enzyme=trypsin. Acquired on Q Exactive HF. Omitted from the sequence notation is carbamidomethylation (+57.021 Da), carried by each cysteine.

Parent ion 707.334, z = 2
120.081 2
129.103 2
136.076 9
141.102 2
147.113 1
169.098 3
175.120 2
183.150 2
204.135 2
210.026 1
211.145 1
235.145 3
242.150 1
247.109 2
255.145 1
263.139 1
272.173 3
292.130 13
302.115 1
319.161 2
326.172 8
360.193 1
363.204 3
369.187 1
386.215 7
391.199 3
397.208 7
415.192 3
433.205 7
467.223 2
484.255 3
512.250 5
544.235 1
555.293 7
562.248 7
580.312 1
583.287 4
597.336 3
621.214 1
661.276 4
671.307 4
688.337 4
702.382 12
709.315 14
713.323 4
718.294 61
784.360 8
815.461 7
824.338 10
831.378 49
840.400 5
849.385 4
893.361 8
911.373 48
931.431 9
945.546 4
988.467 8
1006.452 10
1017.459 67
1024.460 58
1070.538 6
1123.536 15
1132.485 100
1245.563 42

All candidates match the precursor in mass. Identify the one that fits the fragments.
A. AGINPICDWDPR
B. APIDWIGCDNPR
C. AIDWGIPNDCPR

B, which is APIDWIGCDNPR. Per candidate, the matched b and y ions number 3 for A, 12 for B and 3 for C.

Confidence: confident
What each peak is: a2 (141.10), b2 (169.10), y1 (175.12), internal PI-CO (183.15), internal PI (211.15), y2-NH3 (255.15), y2 (272.17), internal DW (302.12), internal PID (326.17), y3-NH3 (369.19), y3 (386.22), b4 (397.21), internal PIDW (512.25), a5 (555.29), b5 (583.29), y5 (661.28), y6 (718.29), y7 (831.38), y8 (1017.46), y9 (1132.49), y10 (1245.56)